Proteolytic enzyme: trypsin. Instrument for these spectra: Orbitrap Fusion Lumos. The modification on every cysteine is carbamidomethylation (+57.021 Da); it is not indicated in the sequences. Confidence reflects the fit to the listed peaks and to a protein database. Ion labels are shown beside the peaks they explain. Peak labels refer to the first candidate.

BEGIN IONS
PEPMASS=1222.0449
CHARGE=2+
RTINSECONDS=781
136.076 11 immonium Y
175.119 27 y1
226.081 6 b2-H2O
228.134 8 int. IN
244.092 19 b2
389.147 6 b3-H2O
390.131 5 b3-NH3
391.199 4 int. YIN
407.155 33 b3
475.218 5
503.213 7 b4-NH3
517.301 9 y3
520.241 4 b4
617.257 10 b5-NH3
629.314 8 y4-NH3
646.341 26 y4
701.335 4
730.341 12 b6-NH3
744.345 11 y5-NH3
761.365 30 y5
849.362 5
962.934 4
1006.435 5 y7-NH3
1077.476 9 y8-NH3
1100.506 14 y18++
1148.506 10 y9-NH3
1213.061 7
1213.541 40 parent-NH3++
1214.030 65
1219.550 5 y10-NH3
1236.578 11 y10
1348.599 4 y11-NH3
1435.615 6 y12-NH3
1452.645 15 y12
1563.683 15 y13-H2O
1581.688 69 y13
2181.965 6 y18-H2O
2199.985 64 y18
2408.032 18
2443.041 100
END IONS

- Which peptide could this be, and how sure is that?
  QDYINLDESEAAAFDDEWRR
Conf.: very strong

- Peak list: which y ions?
  y1, y3, y4, y5, y10, y12, y13 and y18.